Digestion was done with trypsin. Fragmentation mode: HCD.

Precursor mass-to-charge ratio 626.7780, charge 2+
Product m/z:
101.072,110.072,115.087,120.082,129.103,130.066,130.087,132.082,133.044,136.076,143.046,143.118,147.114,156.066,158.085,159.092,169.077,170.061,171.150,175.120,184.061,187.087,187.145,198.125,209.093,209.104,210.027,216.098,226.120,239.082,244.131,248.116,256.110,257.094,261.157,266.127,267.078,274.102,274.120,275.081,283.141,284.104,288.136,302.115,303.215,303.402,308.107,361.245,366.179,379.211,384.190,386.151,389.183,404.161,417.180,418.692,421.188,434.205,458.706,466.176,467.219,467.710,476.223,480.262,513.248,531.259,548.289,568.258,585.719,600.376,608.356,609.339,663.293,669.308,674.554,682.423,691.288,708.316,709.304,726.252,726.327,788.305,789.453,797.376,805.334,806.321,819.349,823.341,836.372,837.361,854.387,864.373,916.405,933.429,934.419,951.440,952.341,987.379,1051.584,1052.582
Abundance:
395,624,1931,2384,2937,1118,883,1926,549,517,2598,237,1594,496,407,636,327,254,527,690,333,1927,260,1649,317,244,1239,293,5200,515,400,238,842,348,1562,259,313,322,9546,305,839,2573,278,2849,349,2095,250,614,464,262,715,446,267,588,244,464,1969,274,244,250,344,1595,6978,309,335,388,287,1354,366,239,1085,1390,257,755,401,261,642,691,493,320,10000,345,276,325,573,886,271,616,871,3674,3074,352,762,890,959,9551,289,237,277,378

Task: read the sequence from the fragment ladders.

The precursor ion at m/z 626.7780 carries charge 2+, so its neutral mass is 1251.541 Da.

Reading the y ions from the C-terminus, with water plus a proton (19.018) as the start:
y1 147.114: +128.096 = K
y2 261.157: +114.043 = N
y3 421.188: +160.031 = C(+57.02)
y4 568.258: +147.070 = F
y5 669.308: +101.050 = T
y6 726.327: +57.019 = G
y7 854.387: +128.060 = Q
y8 951.440: +97.053 = P
The gap from the last y ion to the whole peptide (MH+) is 301.11, which corresponds to a gap that could be D + W

Sequence with mass gaps: <301.11>PQGTFC[Carbamidomethyl]NK.

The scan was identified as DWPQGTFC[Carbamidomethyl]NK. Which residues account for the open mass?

301.11 = DW (calculated 301.106)
Total: 1251.534 Da calculated, 1251.541 Da from the precursor.

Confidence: near certain, 99%
Peaks accounted for: 147.114 = y1, 261.157 = y2, 421.188 = y3, 568.258 = y4, 669.308 = y5, 726.327 = y6, 854.387 = y7, 951.440 = y8, 476.223 = y8^2+, 302.115 = b2, 129.103 = y1-18, 130.087 = y1-17, 244.131 = y2-17, 404.161 = y3-17, 708.316 = y6-18, 709.304 = y6-17, 836.372 = y7-18, 837.361 = y7-17, 418.692 = y7-18^2+, 933.429 = y8-18, 934.419 = y8-17, 467.219 = y8-18^2+, 467.710 = y8-17^2+, 284.104 = b2-18, 274.120 = a2, 198.125 = PQ-28 internal, 226.120 = PQ internal, 275.081 = C[Carbamidomethyl]N internal, 283.141 = PQG internal, 308.107 = FC[Carbamidomethyl] internal, 384.190 = PQGT internal, 434.205 = QGTF internal, 466.176 = GTFC[Carbamidomethyl] internal, 531.259 = PQGTF internal, 691.288 = PQGTFC[Carbamidomethyl] internal, 101.072 = immonium Q, 120.082 = immonium F, 133.044 = immonium C(cam), 159.092 = immonium W